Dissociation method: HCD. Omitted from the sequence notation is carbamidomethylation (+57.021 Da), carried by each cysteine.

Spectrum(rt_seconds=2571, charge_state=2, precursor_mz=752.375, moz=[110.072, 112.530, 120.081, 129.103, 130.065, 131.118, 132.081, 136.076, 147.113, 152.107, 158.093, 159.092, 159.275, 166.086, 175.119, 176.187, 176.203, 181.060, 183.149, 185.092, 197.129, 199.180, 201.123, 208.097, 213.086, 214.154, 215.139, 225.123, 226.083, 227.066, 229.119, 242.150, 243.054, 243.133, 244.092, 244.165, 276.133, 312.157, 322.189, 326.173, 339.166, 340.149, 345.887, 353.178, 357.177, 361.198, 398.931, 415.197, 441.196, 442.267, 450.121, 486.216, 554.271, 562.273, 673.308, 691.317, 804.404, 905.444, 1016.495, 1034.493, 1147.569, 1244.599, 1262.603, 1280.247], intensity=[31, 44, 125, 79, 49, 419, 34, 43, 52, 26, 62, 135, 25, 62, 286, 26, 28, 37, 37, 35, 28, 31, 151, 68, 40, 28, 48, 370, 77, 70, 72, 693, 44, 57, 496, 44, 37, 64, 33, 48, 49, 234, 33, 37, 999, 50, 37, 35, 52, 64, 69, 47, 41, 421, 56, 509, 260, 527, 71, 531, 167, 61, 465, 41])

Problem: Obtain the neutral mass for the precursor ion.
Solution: 1502.735 Da, where the mass equals 2 times (m/z − 1.00728).

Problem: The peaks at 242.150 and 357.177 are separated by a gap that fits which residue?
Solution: Taking the difference yields 115.027, in agreement with aspartate (D), residue mass 115.027.

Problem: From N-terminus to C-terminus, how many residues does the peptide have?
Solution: The peptide has 12 residues.

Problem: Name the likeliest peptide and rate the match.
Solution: IQDIETIESNWR (confidence 99%)

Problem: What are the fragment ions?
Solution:
mz,ion
175.119,y(1)
361.198,y(2)
562.273,y(4)
691.317,y(5)
804.404,y(6)
905.444,y(7)
1034.493,y(8)
1147.569,y(9)
1262.603,y(10)
242.150,b(2)
357.177,b(3)
158.093,y(1)-NH3
673.308,y(5)-H2O
1244.599,y(10)-H2O
225.123,b(2)-NH3
339.166,b(3)-H2O
340.149,b(3)-NH3
214.154,a(2)
197.129,int(TI-H2O)
201.123,int(DI-CO)
215.139,int(TI)
229.119,int(DI)
243.133,int(IE)
244.092,int(QD)
486.216,int(QDIE)
159.092,imm(W)

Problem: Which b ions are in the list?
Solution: b2 and b3.